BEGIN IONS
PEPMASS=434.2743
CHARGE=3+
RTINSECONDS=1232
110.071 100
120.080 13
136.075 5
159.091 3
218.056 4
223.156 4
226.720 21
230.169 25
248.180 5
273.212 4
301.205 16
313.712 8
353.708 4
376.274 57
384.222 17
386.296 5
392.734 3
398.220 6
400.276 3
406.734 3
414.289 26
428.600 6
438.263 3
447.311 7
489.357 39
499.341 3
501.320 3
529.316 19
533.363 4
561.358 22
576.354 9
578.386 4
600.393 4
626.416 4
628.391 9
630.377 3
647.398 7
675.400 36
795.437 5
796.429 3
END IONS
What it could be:
1. (tmt)-ALFNHLK(tmt) - very high
PTMs: a TMT 6/10/11-plex tag on the N-terminus and a TMT 6/10/11-plex tag on K7; Monoisotopic mass: 1299.8069 Da; Cleavages seen: 6 of 6; Neutral mass: 1299.801 Da
Ions assigned: 376.274 (y1) | 489.357 (y2) | 626.416 (y3) | 313.712 (y3++) | 301.205 (b1) | 414.289 (b2) | 561.358 (b3) | 675.400 (b4) | 406.734 (b5++) | 795.437 (b5-NH3) | 398.220 (b5-NH3++) | 273.212 (a1) | 386.296 (a2) | 533.363 (a3) | 647.398 (a4) | 428.600 (precursor-NH3+++) | 110.071 (immonium H) | 120.080 (immonium F) | 230.169 (intact tag) | 796.429 (b5-NH3 isotope)

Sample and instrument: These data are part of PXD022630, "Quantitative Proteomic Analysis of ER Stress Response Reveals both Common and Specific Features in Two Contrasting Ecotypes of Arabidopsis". The analysed material came from Arabidopsis thaliana. The sample: material: whole seedlings. Protease used: trypsin. Instrument: Q Exactive, HCD.